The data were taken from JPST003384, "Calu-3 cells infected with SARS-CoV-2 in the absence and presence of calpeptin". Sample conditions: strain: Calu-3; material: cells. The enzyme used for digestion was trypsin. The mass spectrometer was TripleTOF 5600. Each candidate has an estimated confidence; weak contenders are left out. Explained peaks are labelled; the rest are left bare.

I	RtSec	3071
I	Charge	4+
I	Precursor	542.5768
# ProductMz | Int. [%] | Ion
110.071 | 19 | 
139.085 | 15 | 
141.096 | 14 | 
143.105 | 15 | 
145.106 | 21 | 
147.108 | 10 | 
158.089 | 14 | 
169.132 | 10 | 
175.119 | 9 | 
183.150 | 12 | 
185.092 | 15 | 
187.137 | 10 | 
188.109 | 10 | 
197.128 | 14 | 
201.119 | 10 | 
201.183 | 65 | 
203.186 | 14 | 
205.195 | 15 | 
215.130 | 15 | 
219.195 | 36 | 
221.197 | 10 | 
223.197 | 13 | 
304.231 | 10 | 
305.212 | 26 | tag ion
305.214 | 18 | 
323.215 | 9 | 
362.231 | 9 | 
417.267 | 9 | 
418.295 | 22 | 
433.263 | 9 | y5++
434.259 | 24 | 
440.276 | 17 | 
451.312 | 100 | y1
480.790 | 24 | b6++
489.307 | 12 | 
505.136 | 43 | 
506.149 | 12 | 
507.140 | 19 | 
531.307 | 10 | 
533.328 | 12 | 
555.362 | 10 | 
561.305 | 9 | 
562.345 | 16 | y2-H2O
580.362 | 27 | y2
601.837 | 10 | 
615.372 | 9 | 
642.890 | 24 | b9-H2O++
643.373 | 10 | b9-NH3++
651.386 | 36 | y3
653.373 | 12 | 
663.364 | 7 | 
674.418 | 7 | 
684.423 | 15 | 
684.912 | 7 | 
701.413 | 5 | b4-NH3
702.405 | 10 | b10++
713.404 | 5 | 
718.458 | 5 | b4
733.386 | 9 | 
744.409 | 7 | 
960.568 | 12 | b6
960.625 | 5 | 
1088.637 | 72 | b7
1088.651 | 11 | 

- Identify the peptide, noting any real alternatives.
  [iTRAQ8plex]-RGLSIEQLTTLAEK[iTRAQ8plex]
Confidence in the match: almost certain

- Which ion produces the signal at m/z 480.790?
  m/z 480.790 represents b6++, namely the first 6 residues (RGLSIE), charge 2+.